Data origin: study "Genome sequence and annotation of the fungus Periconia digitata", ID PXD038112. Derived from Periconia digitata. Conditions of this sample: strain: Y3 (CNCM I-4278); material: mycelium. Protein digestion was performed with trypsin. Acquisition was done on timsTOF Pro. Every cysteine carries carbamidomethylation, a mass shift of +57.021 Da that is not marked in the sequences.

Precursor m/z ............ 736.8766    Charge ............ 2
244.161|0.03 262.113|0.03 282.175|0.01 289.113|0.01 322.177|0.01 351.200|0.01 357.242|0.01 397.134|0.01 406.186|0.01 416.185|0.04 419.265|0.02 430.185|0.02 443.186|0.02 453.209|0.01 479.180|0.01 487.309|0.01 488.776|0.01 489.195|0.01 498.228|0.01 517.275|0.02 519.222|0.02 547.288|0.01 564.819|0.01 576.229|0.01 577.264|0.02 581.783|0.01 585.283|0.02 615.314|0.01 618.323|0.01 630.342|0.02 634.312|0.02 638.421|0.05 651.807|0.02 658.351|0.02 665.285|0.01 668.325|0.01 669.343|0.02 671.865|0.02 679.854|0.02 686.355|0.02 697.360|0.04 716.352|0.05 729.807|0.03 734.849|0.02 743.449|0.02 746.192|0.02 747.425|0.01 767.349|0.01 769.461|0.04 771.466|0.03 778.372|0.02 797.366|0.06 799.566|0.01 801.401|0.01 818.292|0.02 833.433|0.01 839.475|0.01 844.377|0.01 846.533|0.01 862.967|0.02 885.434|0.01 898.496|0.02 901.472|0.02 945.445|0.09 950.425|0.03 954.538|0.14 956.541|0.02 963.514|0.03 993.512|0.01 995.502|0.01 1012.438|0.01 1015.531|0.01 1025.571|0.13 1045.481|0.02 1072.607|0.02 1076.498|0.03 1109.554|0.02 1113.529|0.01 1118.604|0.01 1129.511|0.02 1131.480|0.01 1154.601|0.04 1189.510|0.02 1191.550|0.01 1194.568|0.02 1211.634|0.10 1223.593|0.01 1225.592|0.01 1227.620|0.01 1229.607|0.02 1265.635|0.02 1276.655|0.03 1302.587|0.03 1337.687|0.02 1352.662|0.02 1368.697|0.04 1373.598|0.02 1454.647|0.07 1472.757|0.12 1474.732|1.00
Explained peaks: y2 at 244.161, b2 at 262.113, y3 at 357.242, b5 at 519.222, b6 at 576.229, y6 at 638.421, y13^2 at 679.854, y7 at 769.461, y9 at 954.538, y10 at 1025.571, b10 at 1045.481, y11 at 1154.601, y12 at 1211.634, b12 at 1229.607, precursor at 1472.757
Potential peptides:
  NFGEAGQMPLALPK (0.99)
Modifications: none
Elemental formula: C66H105N17O19S
Monoisotopic mass: 1471.7493 Da
Mass error: -7.3 ppm
Cleavages seen: 11 of 13
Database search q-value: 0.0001
Protein: Uncharacterized protein (PDIGIT_LOCUS2728, A0A9W4U5K6)
Residues: 305-318
Species: Periconia digitata
Residues whose order the peaks leave open: P9-L10, P13-K14